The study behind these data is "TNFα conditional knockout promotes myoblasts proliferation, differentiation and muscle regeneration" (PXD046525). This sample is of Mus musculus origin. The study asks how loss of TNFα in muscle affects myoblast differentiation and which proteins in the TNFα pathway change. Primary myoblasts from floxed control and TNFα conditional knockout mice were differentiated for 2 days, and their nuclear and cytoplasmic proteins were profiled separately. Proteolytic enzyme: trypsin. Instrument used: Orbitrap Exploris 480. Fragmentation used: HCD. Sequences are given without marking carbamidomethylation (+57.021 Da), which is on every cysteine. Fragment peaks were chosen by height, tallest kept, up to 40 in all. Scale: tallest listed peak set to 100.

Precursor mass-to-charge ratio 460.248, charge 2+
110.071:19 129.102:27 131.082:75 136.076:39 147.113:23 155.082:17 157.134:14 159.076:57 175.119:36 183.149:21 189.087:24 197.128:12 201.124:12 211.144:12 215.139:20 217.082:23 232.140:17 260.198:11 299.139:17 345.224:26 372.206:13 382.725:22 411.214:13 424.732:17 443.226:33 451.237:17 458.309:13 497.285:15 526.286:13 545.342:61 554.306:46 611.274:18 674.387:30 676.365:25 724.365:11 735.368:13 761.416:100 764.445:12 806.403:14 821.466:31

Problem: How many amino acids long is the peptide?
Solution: Number of residues: 9.

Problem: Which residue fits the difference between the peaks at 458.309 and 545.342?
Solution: They sit 87.033 apart, and that matches serine (S) (residue mass 87.032).

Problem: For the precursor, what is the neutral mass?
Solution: Mass (neutral) 918.481 Da, computed as (m/z − 1.00728) × 2.

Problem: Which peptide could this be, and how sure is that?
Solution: SASESILGR
Conf.: confident
Also possible: none found

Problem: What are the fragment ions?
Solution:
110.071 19 unknown
129.102 27 unknown
131.082 75 a(2)
136.076 39 unknown
147.113 23 unknown
155.082 17 unknown
157.134 14 unknown
159.076 57 b(2)
175.119 36 y(1)
183.149 21 unknown
189.087 24 internal SE-CO
197.128 12 unknown
201.124 12 internal SI
211.144 12 unknown
215.139 20 unknown
217.082 23 internal SE
232.140 17 y(2)
260.198 11 unknown
299.139 17 unknown
345.224 26 y(3)
372.206 13 y(7)-H2O(2+)
382.725 22 unknown
411.214 13 unknown
424.732 17 unknown
443.226 33 unknown
451.237 17 parent-H2O(2+)
458.309 13 y(4)
497.285 15 unknown
526.286 13 unknown
545.342 61 y(5)
554.306 46 unknown
611.274 18 unknown
674.387 30 y(6)
676.365 25 unknown
724.365 11 unknown
735.368 13 unknown
761.416 100 y(7)
764.445 12 unknown
806.403 14 unknown
821.466 31 unknown

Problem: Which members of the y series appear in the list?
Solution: y1, y2, y3, y4, y5, y6 and y7.